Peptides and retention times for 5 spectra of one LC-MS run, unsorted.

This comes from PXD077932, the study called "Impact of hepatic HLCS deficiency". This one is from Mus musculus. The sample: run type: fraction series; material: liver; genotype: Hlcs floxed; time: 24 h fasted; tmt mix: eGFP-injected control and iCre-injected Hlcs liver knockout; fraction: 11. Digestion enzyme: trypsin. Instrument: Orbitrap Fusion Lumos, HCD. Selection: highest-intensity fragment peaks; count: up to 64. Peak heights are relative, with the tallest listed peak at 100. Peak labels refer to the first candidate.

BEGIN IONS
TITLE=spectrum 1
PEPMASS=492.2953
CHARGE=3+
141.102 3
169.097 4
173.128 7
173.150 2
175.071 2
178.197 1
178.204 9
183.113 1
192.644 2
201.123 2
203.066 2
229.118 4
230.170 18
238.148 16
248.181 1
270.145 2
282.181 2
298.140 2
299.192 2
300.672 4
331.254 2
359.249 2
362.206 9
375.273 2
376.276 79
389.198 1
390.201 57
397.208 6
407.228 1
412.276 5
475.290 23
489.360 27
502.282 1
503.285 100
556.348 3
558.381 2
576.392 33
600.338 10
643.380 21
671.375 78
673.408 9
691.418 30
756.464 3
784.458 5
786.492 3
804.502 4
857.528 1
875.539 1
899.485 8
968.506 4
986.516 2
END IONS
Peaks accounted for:
ion	m/z
y1 +K[TMT6plex]	376.276
y2 +L	489.360
y3 +S	576.392
y4 +D	691.418
y5 +L	804.502
y6 +A	875.539
b1 +[TMT6plex]-C[Carbamidomethyl]	390.201
b2 +I	503.285
b3 +P	600.338
b4 +A	671.375
b5 +L	784.458
b6 +D	899.485
b7 +S	986.516
y1-NH3	359.249
y3-H2O	558.381
y4-H2O	673.408
y5-H2O	786.492
y6-H2O	857.528
b7-H2O	968.506
a1	362.206
a2	475.290
a4	643.380
a5	756.464
int PA-CO	141.102
int PA	169.097
int SL-CO	173.128
int DS-CO	175.071
int SL-H2O	183.113
int SL	201.123
int DS	203.066
int LD	229.118
int IPA	282.181
int PALD	397.208
cleaved tag	230.170
Leading candidate: [TMT6plex]-C[Carbamidomethyl]IPALDSLK[TMT6plex]
Estimated probability: 99%
Also possible: none
tR = 61.8 min

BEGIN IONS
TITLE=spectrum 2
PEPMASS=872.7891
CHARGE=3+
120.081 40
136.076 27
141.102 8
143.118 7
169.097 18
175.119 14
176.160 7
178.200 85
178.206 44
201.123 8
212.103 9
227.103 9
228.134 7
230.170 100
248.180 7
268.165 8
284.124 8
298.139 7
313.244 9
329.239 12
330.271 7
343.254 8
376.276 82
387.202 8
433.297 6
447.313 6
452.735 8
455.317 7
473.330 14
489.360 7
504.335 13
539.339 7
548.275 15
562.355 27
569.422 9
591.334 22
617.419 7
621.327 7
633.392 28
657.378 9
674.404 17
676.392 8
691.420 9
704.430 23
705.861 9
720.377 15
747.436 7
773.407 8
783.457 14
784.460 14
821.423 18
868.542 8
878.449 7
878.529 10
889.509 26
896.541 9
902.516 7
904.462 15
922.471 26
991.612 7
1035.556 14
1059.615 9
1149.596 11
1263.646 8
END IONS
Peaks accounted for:
ion	m/z
y1 +K[TMT6plex]	376.276
y2 +W	562.355
y3 +A	633.392
y4 +A	704.430
y6 +GQ	889.509
y8 +GL	1059.615
b1 +[TMT6plex]-V	329.239
b3 +FD	591.334
b4 +E	720.377
b5 +T	821.423
b6 +T	922.471
b7 +L	1035.556
b8 +N	1149.596
b9 +N	1263.646
b6-H2O	904.462
int GLG	228.134
imm F	120.081
cleaved tag	230.170
Leading candidate: [TMT6plex]-VFDETTLNNFM[Oxidation]GLGQAAWK[TMT6plex]
Estimated probability: 99%
Also possible: none
tR = 71.2 min

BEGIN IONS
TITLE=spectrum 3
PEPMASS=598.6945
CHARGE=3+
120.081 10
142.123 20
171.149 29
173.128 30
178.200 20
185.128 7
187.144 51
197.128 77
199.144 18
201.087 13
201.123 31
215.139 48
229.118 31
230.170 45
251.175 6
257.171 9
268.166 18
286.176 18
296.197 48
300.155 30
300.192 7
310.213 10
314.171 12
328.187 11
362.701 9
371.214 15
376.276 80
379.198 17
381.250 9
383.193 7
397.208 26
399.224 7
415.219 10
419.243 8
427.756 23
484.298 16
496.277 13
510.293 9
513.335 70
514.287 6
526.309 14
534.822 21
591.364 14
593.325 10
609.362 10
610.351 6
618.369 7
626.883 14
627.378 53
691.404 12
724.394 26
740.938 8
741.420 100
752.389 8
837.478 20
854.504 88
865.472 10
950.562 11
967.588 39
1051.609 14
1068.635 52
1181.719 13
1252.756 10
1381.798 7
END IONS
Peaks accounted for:
ion	m/z
y1 +K[TMT6plex]	376.276
y2 +H	513.335
y2++	257.171
y3 +N	627.378
y4 +N	741.420
y4++	371.214
y5 +L	854.504
y5++	427.756
y6 +L	967.588
y6++	484.298
y7 +T	1068.635
y7++	534.822
y8 +L	1181.719
y8++	591.364
y9 +A	1252.756
y9++	626.883
y10 +E	1381.798
y10++	691.404
y11++ +V	740.938
b2 +IT	215.139
y3-NH3	610.351
y4-NH3	724.394
y4-NH3++	362.701
y5-NH3	837.478
y5-NH3++	419.243
y6-NH3	950.562
y7-NH3	1051.609
y7-NH3++	526.309
y9-NH3++	618.369
b2-H2O	197.128
b3-H2O	296.197
a2	187.144
int VV-CO	171.149
int TV-CO	173.128
int AL	185.128
int VV	199.144
int EA	201.087
int TV	201.123
int VE	229.118
int ALT-H2O	268.166
int ALT	286.176
int VEA	300.155
int TVV	300.192
int EAL	314.171
int VVE	328.187
int VVEA	399.224
int EALT	415.219
cleaved tag	230.170
Leading candidate: ITVVEALTLLNNHK[TMT6plex]
Estimated probability: 99%
Also possible: none
tR = 68.3 min

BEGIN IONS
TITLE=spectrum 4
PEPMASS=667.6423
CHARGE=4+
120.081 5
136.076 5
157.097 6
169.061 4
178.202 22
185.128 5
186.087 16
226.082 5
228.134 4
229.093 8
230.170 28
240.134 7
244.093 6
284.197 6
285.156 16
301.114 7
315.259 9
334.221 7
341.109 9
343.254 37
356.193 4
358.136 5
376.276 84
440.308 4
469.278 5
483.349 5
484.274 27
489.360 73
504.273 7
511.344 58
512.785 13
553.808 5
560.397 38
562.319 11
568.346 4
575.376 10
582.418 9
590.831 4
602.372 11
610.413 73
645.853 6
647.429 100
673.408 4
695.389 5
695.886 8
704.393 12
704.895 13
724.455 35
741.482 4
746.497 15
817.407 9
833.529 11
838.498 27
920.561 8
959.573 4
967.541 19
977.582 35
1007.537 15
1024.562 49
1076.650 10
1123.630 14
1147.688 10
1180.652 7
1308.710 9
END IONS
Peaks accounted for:
ion	m/z
y1 +K[TMT6plex]	376.276
y2 +L	489.360
y3 +A	560.397
y4 +S	647.429
y5 +V	746.497
y6 +S	833.529
y7 +S	920.561
y8 +G	977.582
y9 +V	1076.650
y10 +A	1147.688
b1 +[TMT6plex]-L	343.254
b2 +P	440.308
b3 +A	511.344
b4 +V	610.413
b6 +GG	724.455
b7 +N	838.498
b8 +E	967.541
b9 +G	1024.562
b10 +V	1123.630
b11 +G	1180.652
b12 +Q	1308.710
y8-H2O	959.573
b9-NH3	1007.537
a1	315.259
a3	483.349
a4	582.418
int VG	157.097
int IA	185.128
int GQ	186.087
int NE-H2O	226.082
int QV	228.134
int GGN	229.093
int NE	244.093
int VIA	284.197
int VGQ	285.156
int GNE	301.114
int GGNE	358.136
cleaved tag	230.170
Leading candidate: [TMT6plex]-LPAVGGNEGVGQVIAVGSSVSALK[TMT6plex]
Estimated probability: 99%
Also possible: none
tR = 68.6 min

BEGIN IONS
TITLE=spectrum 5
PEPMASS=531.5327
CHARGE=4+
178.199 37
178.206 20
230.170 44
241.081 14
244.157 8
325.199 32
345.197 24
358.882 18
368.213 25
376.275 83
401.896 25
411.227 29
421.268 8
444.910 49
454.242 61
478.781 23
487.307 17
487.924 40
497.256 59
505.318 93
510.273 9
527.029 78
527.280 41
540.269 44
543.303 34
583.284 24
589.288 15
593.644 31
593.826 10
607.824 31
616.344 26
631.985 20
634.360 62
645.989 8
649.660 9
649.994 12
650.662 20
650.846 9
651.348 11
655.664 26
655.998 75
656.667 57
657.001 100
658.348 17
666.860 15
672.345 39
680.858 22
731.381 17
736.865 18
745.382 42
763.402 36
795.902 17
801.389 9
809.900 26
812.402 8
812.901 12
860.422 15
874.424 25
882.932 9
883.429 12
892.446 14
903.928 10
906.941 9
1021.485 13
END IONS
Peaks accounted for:
ion	m/z
y1 +K[TMT6plex]	376.275
y2 +E	505.318
y3 +E	634.360
y4 +E	763.402
y5 +E	892.446
y6 +E	1021.485
y10+++	593.644
b1 +[TMT6plex]-N[Deamidated]	345.197
b4+++ +K[TMT6plex]RD	325.199
b5+++ +E	368.213
b6+++ +E	411.227
b7++ +E	680.858
b7+++	454.242
b8++ +E	745.382
b8+++	497.256
b9++ +E	809.900
b9+++	540.269
b10++ +E	874.424
b10+++	583.284
y2-H2O	487.307
y2-H2O++	244.157
b3-NH3++	421.268
b4-NH3++	478.781
b5-NH3++	543.303
b6-NH3++	607.824
b7-NH3++	672.345
b8-NH3++	736.865
b9-NH3++	801.389
precursor-H2O++++	527.029
precursor-NH3++++	527.280
cleaved tag	230.170
Leading candidate: [TMT6plex]-N[Deamidated]K[TMT6plex]RDEEEEEEK[TMT6plex]
Estimated probability: 99%
Also possible: none
tR = 24.9 min